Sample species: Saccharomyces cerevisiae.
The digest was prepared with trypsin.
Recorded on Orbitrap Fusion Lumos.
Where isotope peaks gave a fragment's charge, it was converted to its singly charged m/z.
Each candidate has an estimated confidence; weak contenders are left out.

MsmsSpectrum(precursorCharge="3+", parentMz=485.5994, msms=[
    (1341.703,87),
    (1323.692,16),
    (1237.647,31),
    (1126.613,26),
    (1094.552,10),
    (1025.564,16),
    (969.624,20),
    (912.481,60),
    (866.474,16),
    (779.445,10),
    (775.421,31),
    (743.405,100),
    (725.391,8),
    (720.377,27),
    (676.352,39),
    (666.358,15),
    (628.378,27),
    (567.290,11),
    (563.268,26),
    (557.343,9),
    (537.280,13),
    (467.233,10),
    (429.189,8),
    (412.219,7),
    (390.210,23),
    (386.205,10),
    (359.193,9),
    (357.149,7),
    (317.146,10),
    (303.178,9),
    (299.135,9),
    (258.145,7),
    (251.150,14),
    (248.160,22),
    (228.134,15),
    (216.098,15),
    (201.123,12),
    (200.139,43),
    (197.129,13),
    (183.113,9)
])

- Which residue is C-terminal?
  K = lysine.

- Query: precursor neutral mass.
  1453.776 Da [(m/z − 1.00728) × 3].

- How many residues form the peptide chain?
  Residues: 13.

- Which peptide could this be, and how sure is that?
  1. ISQTLHVIGEETK (99%)

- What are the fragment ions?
  183.113 -> b2-H2O; 201.123 -> b2; 216.098 -> int SQ; 248.160 -> y2; 251.150 -> int LH; 299.135 -> int SQT-H2O; 317.146 -> int SQT; 359.193 -> y3-H2O; 412.219 -> b4-H2O; 563.268 -> y5; 676.352 -> y6; 775.421 -> y7; 779.445 -> b7; 912.481 -> y8; 1025.564 -> y9; 1126.613 -> y10; 1237.647 -> y11-NH3; 1323.692 -> y12-H2O; 1341.703 -> y12